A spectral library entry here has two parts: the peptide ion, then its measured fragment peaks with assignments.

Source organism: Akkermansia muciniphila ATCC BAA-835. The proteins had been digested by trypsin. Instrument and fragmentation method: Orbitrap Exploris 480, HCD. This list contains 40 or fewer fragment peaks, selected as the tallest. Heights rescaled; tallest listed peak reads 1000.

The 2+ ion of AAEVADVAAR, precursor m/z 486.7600
{102.055, 124} = immonium E
{110.071, 284}
{115.086, 317} = a2
{129.102, 346}
{131.118, 108}
{143.081, 504} = b2
{147.113, 88}
{175.118, 151} = y1
{201.125, 100}
{272.124, 394} = b3
{275.206, 101}
{317.193, 175} = y3
{416.261, 359} = y4
{493.942, 141}
{530.298, 216}
{531.289, 425} = y5
{539.626, 197}
{539.962, 92}
{551.800, 285}
{558.634, 213}
{558.974, 142}
{590.988, 245}
{591.321, 190}
{591.655, 82}
{594.343, 137}
{598.331, 82}
{602.325, 1000} = y6
{609.315, 107}
{626.325, 123}
{642.354, 104}
{648.858, 83}
{655.353, 81}
{664.829, 124}
{683.351, 125}
{697.378, 153}
{701.394, 639} = y7
{711.394, 129}
{731.893, 128}
{830.438, 313} = y8
{874.498, 96}
Chance of being right: 99%

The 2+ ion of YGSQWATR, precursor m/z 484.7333
{110.071, 487}
{115.050, 156}
{129.102, 100}
{131.081, 124}
{136.076, 1000} = immonium Y
{157.061, 410}
{175.071, 260}
{175.119, 272} = y1
{203.066, 369}
{221.091, 243} = b2
{272.173, 180}
{347.203, 249} = y3
{400.267, 544}
{419.224, 374}
{433.218, 124}
{447.731, 120}
{455.250, 161}
{461.730, 332}
{479.942, 220}
{513.941, 169}
{515.293, 139}
{533.282, 496} = y4
{540.286, 105}
{540.615, 105}
{546.291, 963}
{546.623, 178}
{579.971, 206}
{602.325, 583}
{612.308, 130}
{619.301, 115}
{661.346, 163} = y5
{673.391, 125}
{715.409, 212}
{719.883, 137}
{728.377, 172}
{748.375, 337} = y6
{770.406, 436}
{772.431, 672}
{805.396, 650} = y7
{818.932, 391}
Chance of being right: 99%